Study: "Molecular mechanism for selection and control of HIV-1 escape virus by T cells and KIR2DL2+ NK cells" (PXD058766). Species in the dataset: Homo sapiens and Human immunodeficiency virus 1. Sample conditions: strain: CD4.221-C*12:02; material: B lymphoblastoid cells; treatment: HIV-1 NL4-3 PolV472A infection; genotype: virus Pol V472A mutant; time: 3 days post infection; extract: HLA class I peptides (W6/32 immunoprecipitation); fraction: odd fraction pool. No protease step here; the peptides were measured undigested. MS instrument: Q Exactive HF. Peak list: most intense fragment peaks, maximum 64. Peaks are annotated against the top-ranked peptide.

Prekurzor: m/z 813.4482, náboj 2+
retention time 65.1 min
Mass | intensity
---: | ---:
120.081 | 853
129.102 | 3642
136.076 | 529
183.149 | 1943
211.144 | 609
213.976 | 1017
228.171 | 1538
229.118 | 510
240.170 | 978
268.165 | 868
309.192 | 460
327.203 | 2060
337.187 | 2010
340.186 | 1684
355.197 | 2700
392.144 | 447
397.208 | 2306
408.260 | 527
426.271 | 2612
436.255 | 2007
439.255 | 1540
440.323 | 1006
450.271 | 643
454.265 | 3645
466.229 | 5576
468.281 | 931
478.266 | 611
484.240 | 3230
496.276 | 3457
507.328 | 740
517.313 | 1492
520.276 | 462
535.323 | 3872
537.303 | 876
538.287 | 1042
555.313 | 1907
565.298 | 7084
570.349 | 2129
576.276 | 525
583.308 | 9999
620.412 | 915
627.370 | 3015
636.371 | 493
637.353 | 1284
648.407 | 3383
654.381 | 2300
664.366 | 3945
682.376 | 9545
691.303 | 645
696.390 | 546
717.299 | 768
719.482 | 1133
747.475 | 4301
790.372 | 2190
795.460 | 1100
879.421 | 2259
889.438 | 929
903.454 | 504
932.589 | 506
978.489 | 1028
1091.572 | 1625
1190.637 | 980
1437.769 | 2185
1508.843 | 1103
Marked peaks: y8 (879.42), y9 (978.49), y10 (1091.57), y11 (1190.64), b4 (436.26), b5 (535.32), b6 (648.41), b7 (747.48), b9 (932.59), b13 (1437.77), b5-H2O (517.31), a4 (408.26), a5 (507.33), a6 (620.41), a7 (719.48), imm(F) (120.08)
Proposed peptides:
1) (pyro)-QPVKVLVGKNFEDVA 90%
Calculated monoisotopic mass: 1624.8825 Da
Matched intensity: 22%
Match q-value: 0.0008
From protein: Protein disulfide-isomerase (P4HB, P07237)
Residues: 367-381
Organism: Homo sapiens
Observed mass: 1624.882 Da
Order taken from the database: Q1-K4, G8-K9, N10-D13, V14-A15